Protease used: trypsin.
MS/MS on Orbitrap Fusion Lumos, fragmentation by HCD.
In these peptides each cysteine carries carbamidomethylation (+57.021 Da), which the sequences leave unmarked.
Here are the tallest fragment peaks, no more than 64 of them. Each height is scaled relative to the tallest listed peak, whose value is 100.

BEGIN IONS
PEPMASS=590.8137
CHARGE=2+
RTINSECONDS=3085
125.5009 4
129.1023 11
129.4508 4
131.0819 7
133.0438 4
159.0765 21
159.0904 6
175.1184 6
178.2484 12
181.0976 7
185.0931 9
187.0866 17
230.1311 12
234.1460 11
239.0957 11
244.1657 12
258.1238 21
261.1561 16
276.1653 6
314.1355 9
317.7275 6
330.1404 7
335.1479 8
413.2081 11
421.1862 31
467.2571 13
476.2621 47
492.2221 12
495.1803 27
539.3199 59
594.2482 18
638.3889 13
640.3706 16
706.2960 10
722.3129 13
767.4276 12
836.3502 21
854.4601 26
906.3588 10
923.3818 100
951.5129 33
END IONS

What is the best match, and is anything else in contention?
#1 SAAPSEVPPTPK: very high

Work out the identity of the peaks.
129.1023 [y1-H2O+], 131.0819 [a2+], 159.0765 [b2+], 244.1657 [y2+], 314.1355 [int PSE], 467.2571 [y9-H2O++], 476.2621 [y9++], 539.3199 [y5+], 638.3889 [y6+], 767.4276 [y7+], 854.4601 [y8+], 951.5129 [y9+]
Apparently also in the isolation window: AWSNQVCCR/2 at m/z 590.75, with 175.1184 [y1+], 258.1238 [b2+], 335.1479 [y2+], 495.1803 [y3+], 594.2482 [y4+], 836.3502 [y6+], 923.3818 [y7+]